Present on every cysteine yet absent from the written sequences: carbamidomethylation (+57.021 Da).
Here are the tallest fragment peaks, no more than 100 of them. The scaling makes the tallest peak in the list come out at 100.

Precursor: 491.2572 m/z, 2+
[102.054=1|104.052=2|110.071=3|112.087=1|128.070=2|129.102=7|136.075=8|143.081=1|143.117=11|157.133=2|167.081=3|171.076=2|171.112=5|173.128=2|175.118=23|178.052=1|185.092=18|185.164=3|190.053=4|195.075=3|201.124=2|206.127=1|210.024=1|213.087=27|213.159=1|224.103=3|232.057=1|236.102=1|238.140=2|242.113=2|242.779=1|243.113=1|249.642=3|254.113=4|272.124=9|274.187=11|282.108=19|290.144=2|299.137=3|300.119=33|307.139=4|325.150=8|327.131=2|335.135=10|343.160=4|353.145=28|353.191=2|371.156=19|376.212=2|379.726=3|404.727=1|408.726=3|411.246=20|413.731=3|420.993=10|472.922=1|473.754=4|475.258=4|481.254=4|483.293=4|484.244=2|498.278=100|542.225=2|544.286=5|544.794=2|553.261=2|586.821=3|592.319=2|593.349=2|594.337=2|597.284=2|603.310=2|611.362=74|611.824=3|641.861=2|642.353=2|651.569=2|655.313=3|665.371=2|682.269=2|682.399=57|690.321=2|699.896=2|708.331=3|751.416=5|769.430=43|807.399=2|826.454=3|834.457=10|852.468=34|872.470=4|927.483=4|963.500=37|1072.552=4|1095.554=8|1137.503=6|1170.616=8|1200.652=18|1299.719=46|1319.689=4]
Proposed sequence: DPSAVTHVR
Estimated confidence: low, 60%
Other contenders: DPSAVHTVR (very low, 15%); something else (very low, 25%)
Ions assigned, taking the likeliest candidate:
| m/z | ion |
|---|---|
| 110.071 | imm(H) |
| 112.087 | imm(R-NH3) |
| 143.117 | internal-AV-CO |
| 171.112 | internal-AV |
| 173.128 | internal-VT-CO |
| 175.118 | y(1) |
| 185.092 | a(2) |
| 195.075 | b(2)-H2O |
| 201.124 | internal-VT |
| 213.087 | b(2) |
| 272.124 | a(3) |
| 274.187 | y(2) |
| 282.108 | b(3)-H2O |
| 300.119 | b(3) |
| 343.160 | a(4) |
| 353.145 | b(4)-H2O |
| 371.156 | b(4) |
| 376.212 | y(7)-H2O^2 |
| 411.246 | y(3) |
| 553.261 | b(6)-H2O |
| 593.349 | y(5)-H2O |
| 594.337 | y(5)-NH3 |
| 611.362 | y(5) |
| 665.371 | y(6)-NH3 |
| 682.399 | y(6) |
| 690.321 | b(7)-H2O |
| 708.331 | b(7) |
| 751.416 | y(7)-H2O |
| 769.430 | y(7) |
| 807.399 | b(8) |

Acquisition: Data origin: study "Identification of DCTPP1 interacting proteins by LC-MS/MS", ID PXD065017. Organism of origin: Homo sapiens. Sample conditions: strain: HTR-8/SVneo; material: cell lysate; treatment: anti-HA immunoprecipitation; extract: anti-HA immunoprecipitate, in-gel tryptic digest. Cleavage enzyme: trypsin. Mass spectrometer: Orbitrap Eclipse. The software merged each recognised isotope cluster into one peak at charge 1.